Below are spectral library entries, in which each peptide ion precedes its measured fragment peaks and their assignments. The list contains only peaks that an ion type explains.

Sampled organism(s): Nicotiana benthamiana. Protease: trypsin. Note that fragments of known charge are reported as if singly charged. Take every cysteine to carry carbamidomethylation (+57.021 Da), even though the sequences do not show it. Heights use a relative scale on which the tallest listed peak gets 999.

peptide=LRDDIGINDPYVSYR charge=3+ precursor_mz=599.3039
mz[136.08] = 40 Y immonium
mz[143.12] = 55 internal-IG-CO
mz[171.11] = 27 internal-IG
mz[175.12] = 45 y(1)
mz[202.08] = 18 internal-ND-CO
mz[230.08] = 77 internal-ND
mz[233.13] = 66 internal-PY-CO
mz[261.12] = 48 internal-PY
mz[338.18] = 25 y(2)
mz[400.18] = 19 internal-GIND
mz[425.21] = 176 y(3)
mz[500.25] = 116 b(4)
mz[524.28] = 258 y(4)
mz[613.33] = 100 b(5)
mz[642.36] = 24 a(6)
mz[670.35] = 546 b(6)
mz[687.34] = 256 y(5)
mz[755.44] = 125 a(7)
mz[767.37] = 13 y(6)-NH3
mz[783.43] = 186 b(7)
mz[784.40] = 999 y(6)
mz[897.48] = 94 b(8)
mz[899.42] = 121 y(7)
mz[995.48] = 62 b(9)-NH3
mz[1012.50] = 233 b(9)
Confidence: 99%

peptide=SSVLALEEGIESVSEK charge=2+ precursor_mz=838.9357
mz[129.10] = 113 y(1)-H2O
mz[187.11] = 999 internal-SV
mz[256.13] = 327 b(3)-H2O
mz[274.14] = 406 b(3)
mz[330.17] = 92 internal-IES
mz[363.19] = 151 y(3)
mz[387.22] = 85 b(4)
mz[440.25] = 121 b(5)-H2O
mz[458.26] = 140 b(5)
mz[549.29] = 111 y(5)
mz[678.33] = 115 y(6)
mz[848.44] = 263 y(8)
mz[977.48] = 295 y(9)
mz[1106.52] = 490 y(10)
mz[1219.60] = 476 y(11)
mz[1290.64] = 457 y(12)
mz[1403.73] = 129 y(13)
Confidence: 99%